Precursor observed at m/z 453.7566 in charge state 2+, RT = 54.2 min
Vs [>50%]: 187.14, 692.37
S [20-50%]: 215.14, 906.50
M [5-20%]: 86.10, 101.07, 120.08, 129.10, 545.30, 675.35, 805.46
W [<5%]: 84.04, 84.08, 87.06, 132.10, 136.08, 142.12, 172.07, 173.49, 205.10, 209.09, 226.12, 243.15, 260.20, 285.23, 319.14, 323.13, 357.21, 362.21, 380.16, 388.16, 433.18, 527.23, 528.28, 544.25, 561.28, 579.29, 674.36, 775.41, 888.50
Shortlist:
1) TLFGNNKL: 90%
2) TLFERQI: 5%
PTMs: none
Calculated mass: 905.4971 Da
Precursor error: +1.7 ppm
Explained intensity: 83%
Cleavages seen: 5 of 7
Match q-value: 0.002
Protein match: Nuclear pore complex protein Nup98-Nup96 (NUP98, P52948)
Location: 363-370
Peak identities for the first candidate:
mz,ion
84.08,immonium K-17
86.10,immonium L/I
87.06,immonium N
120.08,immonium F
132.10,y1
172.07,int. GN
187.14,a2
205.10,int. FG
215.14,b2
243.15,int. NK
260.20,y2
319.14,int. FGN
357.21,y3-17
362.21,b3
433.18,int. FGNN
528.28,y5-17
545.30,y5
675.35,y6-17
692.37,y6
775.41,b7
805.46,y7
906.50,parent

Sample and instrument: The analysed material came from Homo sapiens. The peptides under study were measured in the absence of a protease digestion step. Spectra from Orbitrap Fusion.